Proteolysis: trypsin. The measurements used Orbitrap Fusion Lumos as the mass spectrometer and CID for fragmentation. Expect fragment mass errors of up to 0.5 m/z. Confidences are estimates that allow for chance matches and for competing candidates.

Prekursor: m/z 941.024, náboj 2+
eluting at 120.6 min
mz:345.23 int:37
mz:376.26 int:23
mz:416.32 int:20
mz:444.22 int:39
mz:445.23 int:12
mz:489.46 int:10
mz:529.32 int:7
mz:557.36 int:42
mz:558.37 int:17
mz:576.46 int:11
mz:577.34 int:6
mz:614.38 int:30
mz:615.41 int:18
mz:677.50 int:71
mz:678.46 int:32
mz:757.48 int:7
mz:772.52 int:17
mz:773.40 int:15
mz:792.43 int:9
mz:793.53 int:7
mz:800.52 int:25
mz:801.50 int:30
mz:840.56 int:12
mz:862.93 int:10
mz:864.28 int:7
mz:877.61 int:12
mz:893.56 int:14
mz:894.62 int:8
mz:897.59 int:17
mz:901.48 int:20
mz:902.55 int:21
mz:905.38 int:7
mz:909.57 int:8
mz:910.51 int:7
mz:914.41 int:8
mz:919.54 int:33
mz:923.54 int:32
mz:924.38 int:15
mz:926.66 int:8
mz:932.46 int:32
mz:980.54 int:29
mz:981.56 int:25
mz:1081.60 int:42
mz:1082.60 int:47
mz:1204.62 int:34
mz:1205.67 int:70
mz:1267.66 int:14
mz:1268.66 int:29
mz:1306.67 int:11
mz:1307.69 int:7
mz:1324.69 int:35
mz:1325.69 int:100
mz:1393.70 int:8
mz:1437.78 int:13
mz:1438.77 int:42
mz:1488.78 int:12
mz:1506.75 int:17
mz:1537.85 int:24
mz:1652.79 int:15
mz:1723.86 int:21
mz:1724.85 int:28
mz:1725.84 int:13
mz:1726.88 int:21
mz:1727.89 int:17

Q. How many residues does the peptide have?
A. 13 residues in total.

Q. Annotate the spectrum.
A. 376.26 -> y1 +K(+229.16), 489.46 -> y2 +L, 576.46 -> y3 +S, 677.50 -> y4 +T, 792.43 -> y5 +D, 893.56 -> y6 +T, 980.54 -> y7 +S, 1081.60 -> y8 +T, 1267.66 -> y9 +W, 1324.69 -> y10 +G, 1437.78 -> y11 +I, 345.23 -> b1 +(+229.16)-D, 444.22 -> b2 +V, 557.36 -> b3 +I, 614.38 -> b4 +G, 800.52 -> b5 +W, 901.48 -> b6 +T, 1204.62 -> b9 +STD, 1306.67 -> y10-H2O, 416.32 -> a2, 529.32 -> a3, 772.52 -> a5, 932.46 -> precursor-H2O 2+, 445.23 -> b2 isotope, 678.46 -> y4 isotope, 894.62 -> y6 isotope

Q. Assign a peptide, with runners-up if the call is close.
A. (+229.16)-DVIGWTSTDTSLK(+229.16)
Est. probability: 99%

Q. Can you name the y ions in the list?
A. y1, y2, y3, y4, y5, y6, y7, y8, y9, y10 and y11.